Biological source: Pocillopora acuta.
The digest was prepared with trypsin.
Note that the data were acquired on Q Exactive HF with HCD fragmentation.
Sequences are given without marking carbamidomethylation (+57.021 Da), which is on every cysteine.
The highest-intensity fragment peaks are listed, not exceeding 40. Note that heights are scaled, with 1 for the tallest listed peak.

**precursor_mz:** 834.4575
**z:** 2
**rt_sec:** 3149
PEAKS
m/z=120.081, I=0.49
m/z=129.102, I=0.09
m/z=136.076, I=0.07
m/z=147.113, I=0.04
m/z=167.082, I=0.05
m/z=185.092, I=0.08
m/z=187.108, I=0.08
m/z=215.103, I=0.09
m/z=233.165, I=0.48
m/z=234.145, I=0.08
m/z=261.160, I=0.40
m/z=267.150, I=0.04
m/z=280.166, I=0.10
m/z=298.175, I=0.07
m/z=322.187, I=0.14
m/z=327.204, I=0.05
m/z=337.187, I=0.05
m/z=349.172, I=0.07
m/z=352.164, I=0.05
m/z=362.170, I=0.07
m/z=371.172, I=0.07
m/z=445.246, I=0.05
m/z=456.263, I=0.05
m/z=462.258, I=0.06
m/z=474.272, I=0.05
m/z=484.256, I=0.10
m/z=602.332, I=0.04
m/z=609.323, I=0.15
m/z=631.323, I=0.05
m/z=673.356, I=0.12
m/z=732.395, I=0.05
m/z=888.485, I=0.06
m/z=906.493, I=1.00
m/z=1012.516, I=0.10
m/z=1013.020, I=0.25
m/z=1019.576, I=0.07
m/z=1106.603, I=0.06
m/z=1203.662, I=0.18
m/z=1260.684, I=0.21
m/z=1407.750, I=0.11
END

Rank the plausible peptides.
IFFGPSIPSIFLDSK, 0.99

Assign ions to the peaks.
y(8) (906.493) | immonium F (120.081) | a(2) (233.165) | b(2) (261.160) | y(12) (1260.684) | y(11) (1203.662) | y(5) (609.323) | int(PSIFLD) (673.356) | y(13) (1407.750) | int(PSI-H2O) (280.166) | y(1)-H2O (129.102) | int(PS) (185.092) | y(2) (234.145) | y(9) (1019.576) | y(3) (349.172) | int(PSI) (298.175) | y(4) (462.258) | y(8)-H2O (888.485) | y(10) (1106.603) | int(PSIF) (445.246) | int(FFG) (352.164) | int(PS-H2O) (167.082) | b(6)-H2O (631.323) | y(11)++ (602.332) | y(1) (147.113)

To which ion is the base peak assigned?
The peak at m/z 906.493 is assigned to y(8), which represents the last 8 residues (PSIFLDSK), charge 1+.

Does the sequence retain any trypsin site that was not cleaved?
It has none.

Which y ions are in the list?
y1, y2, y3, y4, y5, y8, y9, y10, y11, y12 and y13.

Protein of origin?
Band 7 domain-containing protein (pdam_00001060, A0A3M6V270, Pocillopora damicornis), residues 309 to 323 (shared; other genes: 1).